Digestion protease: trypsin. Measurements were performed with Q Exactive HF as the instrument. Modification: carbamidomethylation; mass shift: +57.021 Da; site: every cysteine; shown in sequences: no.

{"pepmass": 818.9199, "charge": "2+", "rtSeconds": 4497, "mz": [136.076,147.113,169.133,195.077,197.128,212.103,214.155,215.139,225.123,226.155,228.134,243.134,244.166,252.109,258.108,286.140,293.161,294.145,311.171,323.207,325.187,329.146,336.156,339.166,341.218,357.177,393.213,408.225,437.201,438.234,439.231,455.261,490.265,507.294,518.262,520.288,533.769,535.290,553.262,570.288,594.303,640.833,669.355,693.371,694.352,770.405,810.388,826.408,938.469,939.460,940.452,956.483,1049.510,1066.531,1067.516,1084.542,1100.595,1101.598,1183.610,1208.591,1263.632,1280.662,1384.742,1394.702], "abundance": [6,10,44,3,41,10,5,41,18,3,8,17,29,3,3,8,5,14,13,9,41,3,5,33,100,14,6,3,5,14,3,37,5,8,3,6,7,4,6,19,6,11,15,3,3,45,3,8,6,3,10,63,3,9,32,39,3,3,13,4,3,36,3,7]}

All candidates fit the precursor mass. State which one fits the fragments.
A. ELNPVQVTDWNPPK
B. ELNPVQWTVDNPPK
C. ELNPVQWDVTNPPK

It is B, ELNPVQWTVDNPPK. Ion matches (b and y): 12 for A, 15 for B and 13 for C.

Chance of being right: 99%
Peak assignments: y1 147.113; int PV-CO 169.133; int PV 197.128; int NP 212.103; a2 215.139; b2-H2O 225.123; y2-H2O 226.155; int LN 228.134; b2 243.134; y2 244.166; int NPV 311.171; y3-H2O 323.207; int LNP 325.187; int VDN 329.146; b3-H2O 339.166; y3 341.218; b3 357.177; b4-NH3 437.201; y4-NH3 438.234; int NPVQ 439.231; y4 455.261; y9-H2O(2+) 533.769; b5-H2O 535.290; y5-NH3 553.262; y5 570.288; y11(2+) 640.833; y6 669.355; y7 770.405; y8-H2O 938.469; y8-NH3 939.460; y8 956.483; y9-H2O 1066.531; y9-NH3 1067.516; y9 1084.542; y10 1183.610; y11-NH3 1263.632; y11 1280.662; y12 1394.702